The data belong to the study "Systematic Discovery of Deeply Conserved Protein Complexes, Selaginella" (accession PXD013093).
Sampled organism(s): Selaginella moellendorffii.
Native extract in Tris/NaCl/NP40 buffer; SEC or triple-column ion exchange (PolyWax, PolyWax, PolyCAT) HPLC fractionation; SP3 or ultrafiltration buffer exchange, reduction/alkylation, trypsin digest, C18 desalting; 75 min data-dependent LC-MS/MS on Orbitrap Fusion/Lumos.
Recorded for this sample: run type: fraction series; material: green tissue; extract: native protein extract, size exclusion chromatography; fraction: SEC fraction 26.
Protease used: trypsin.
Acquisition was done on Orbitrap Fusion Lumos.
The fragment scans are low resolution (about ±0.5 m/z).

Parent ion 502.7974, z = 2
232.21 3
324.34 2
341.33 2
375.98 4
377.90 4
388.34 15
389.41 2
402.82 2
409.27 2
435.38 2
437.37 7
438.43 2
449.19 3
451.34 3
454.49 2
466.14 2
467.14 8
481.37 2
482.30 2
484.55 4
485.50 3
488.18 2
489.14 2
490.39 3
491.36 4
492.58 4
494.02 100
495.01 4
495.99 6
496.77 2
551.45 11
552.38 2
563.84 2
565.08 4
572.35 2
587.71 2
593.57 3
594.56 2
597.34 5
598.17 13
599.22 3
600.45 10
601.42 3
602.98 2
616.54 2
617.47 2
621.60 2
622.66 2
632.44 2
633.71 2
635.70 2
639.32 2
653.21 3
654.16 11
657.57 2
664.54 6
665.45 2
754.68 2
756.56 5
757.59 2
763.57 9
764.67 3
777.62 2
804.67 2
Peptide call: QIVLYGVGR, near certain, 99%
Modifications: none | Precursor mass error: -1.2 ppm | Intensity explained: 56% | Backbone bonds with an ion: 5 of 8 | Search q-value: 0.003 | Order taken from the database: Q1-I2, G6-V7, G8-R9
Identified fragments: 232.21 is y2, 388.34 is y4, 551.45 is y5, 664.54 is y6, 763.57 is y7, 324.34 is b3-17, 437.37 is b4-17, 600.45 is b5-17, 756.56 is b7-17, 494.02 is p-18^2, 389.41 is y4 M+1, 438.43 is b4-17 M+1, 552.38 is y5 M+1, 601.42 is b5-17 M+1, 665.45 is y6 M+1, 757.59 is b7-17 M+1, 764.67 is y7 M+1